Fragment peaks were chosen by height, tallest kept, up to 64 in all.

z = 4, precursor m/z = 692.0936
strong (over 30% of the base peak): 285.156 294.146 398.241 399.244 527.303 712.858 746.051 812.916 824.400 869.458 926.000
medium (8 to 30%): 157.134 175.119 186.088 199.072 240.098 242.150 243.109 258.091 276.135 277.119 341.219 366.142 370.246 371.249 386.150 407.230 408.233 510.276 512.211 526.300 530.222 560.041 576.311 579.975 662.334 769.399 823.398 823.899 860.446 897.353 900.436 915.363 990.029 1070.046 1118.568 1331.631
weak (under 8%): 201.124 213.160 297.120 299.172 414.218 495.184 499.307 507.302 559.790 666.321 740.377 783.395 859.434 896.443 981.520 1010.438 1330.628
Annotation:
mz,ion
175.119,y1
186.088,internal-QG
201.124,internal-LS
240.098,b2-NH3
242.150,internal-QI
258.091,internal-PC[Carbamidomethyl]
297.120,b3-NH3
386.150,internal-PC[Carbamidomethyl]Q
512.211,b5-H2O
530.222,b5
576.311,y9²⁺
579.975,y15³⁺
662.334,y11²⁺
712.858,y12²⁺
746.051,y19³⁺
769.399,y13²⁺
812.916,y14²⁺
860.446,y15-H2O²⁺
869.458,y15²⁺
896.443,y7
897.353,b8-H2O
915.363,b8
926.000,y16²⁺
981.520,y17-NH3²⁺
990.029,y17²⁺
1010.438,b9-H2O
1070.046,y18²⁺
1118.568,y19²⁺
Shortlist:
1. QQGSEPC[Carbamidomethyl]QILSLTGDRVPLHC[Carbamidomethyl]VDR	confident
Elemental formula: C114H189N37O39S2 | Intensity explained: 52% | Bond coverage: 12 of 23 | Protein: Nucleoporin Nup43 (Nup43, A0A061IIZ7) | Species: Cricetulus griseus | Precursor neutral mass: 2764.345 Da | Order not shown by the fragments: Q1-E5, G14-D15, R16-V17, P18-D23

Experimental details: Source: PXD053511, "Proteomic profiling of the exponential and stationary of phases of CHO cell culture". The specimen is from Cricetulus griseus. Conditions of this sample: strain: CHO-K1GS (non-antibody producing); material: cell pellet; medium: CD FortiCHO with 4 mM L-glutamine; treatment: cycloheximide before harvest; dose: 100 µg/ml for 5 min; time: 96 h (exponential phase). Peptides were produced with trypsin as the protease. MS2 spectra: HCD, acquired on Orbitrap Eclipse.